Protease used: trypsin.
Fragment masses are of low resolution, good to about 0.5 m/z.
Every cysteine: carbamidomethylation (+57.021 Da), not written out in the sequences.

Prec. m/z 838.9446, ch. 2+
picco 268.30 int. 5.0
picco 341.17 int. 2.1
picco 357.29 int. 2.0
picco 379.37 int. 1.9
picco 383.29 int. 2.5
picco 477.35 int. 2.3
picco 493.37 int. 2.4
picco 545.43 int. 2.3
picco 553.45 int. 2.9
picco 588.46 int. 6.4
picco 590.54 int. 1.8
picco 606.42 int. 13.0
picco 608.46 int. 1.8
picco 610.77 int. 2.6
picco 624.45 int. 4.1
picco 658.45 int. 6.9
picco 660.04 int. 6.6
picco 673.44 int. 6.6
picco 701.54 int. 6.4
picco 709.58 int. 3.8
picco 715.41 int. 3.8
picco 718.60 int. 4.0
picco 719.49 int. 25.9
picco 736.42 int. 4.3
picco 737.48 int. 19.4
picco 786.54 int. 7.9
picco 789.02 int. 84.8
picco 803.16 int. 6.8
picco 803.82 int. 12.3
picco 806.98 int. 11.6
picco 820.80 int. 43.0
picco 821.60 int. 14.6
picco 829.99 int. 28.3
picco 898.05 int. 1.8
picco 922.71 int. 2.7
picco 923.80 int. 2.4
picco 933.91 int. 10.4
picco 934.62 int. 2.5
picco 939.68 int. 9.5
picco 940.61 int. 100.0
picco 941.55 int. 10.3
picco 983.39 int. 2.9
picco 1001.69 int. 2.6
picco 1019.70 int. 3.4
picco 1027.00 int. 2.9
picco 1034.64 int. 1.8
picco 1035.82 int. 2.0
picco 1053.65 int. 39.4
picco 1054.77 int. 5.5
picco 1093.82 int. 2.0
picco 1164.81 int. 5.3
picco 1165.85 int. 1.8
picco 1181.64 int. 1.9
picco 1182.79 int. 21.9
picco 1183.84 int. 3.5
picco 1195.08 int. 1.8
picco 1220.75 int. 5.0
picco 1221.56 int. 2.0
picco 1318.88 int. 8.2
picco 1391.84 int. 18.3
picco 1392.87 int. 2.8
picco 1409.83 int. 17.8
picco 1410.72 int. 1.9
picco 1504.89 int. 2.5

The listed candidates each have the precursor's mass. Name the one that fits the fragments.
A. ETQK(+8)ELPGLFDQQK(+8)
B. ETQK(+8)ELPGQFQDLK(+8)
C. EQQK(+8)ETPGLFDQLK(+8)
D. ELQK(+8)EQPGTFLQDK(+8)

B

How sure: very high
Peak assignments:
mz,ion
268.30,y2
383.29,y3
658.45,y5
786.54,y6
940.61,y8
1053.65,y9
1182.79,y10
1318.88,y11
660.04,y11²⁺
624.45,b5
737.48,b6
1019.70,b9
1409.83,b12
493.37,y4-H2O
922.71,y8-H2O
1164.81,y10-H2O
341.17,b3-H2O
477.35,b4-H2O
606.42,b5-H2O
719.49,b6-H2O
1001.69,b9-H2O
1391.84,b12-H2O
1504.89,b13-H2O
709.58,a6
829.99,precursor-H2O²⁺
941.55,y8 iso1
1054.77,y9 iso1
1165.85,y10-H2O iso1
1183.84,y10 iso1
1410.72,b12 iso1